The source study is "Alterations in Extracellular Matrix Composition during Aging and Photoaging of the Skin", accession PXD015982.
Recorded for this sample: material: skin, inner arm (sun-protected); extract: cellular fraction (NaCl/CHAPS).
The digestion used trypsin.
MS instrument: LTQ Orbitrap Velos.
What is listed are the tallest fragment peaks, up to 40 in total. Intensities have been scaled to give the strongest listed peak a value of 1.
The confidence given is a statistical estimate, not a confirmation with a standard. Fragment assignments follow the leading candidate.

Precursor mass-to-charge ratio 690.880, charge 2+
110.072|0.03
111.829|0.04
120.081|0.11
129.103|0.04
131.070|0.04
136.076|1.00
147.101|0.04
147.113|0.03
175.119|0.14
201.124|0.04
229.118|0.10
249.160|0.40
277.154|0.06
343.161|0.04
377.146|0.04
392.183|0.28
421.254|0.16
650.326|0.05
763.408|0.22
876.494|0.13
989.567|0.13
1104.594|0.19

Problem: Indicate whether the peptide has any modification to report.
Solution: Nope.

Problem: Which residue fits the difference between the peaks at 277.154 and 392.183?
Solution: Between the peaks lies a gap of 115.029, matching aspartate (D), for which the residue mass is 115.027.

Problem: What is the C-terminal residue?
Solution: Arginine (R)

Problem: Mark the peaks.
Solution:
175.119  y1 +R
421.254  y3 +FV
650.326  y5 +ND
763.408  y6 +L
876.494  y7 +I
989.567  y8 +L
1104.594  y9 +D
277.154  b2 +YL
392.183  b3 +D
249.160  a2
201.124  internal LD-CO
229.118  internal LD
343.161  internal LND
377.146  internal NDF
120.081  imm(F)
136.076  imm(Y)

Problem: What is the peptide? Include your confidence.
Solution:
  YLDLILNDFVR - firm

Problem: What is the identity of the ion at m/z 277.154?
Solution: m/z 277.154: b2, the first 2 residues (YL), charge 1+.